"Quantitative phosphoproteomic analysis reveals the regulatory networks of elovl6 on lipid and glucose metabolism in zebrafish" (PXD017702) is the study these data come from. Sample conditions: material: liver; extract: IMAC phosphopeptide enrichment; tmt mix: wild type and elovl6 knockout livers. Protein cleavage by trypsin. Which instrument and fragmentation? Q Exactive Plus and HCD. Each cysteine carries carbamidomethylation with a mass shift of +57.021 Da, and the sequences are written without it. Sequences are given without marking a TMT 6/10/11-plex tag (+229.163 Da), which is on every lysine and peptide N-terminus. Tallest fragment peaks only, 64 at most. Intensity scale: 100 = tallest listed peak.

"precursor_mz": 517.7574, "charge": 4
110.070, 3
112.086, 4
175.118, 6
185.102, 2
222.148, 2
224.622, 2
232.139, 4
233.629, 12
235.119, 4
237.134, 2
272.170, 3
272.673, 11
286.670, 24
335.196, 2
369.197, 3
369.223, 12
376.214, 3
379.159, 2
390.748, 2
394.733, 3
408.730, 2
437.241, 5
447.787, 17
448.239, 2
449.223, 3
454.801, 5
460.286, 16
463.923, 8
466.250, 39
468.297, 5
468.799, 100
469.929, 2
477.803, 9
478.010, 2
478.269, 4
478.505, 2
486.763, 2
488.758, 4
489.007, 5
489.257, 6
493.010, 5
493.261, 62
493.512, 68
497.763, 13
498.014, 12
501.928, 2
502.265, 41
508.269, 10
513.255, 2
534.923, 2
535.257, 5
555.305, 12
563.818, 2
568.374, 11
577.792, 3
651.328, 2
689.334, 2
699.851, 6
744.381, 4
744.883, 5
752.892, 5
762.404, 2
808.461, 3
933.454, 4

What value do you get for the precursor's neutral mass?
It is 2067.000 Da, since (m/z − 1.00728) × 4 gives that value.

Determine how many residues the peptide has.
16 residues long.

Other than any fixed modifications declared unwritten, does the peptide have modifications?
Yes, the peptide bears phosphorylation on S11.

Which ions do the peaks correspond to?
175.118 (y1+ +R), 232.139 (y2+ +G), 369.197 (y3+ +H), 185.102 (y3++), 466.250 (y4+ +P), 233.629 (y4++), 222.148 (b2++ +RG), 286.670 (b3++ +E), 335.196 (b4++ +P), 408.730 (b5++ +F), 437.241 (b6++ +G), 563.818 (b8++ +PR), 376.214 (b8+++), 534.923 (b12+++), 448.239 (y4-H2O+), 449.223 (y4-NH3+), 577.792 (y11-H3PO4++), 651.328 (y12-H3PO4++), 699.851 (y13-H3PO4++), 555.305 (b3-NH3+), 752.892 (b12-H3PO4++), 493.261 (precursor-H3PO4++++), 513.255 (precursor-H2O++++), 110.070 (Imm-H), 112.086 (Imm-R-NH3), 493.512 (precursor-H3PO4++++ isotope)

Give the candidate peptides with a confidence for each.
RGEPFGPRPPS[Phospho]DPHGR (confidence 99%)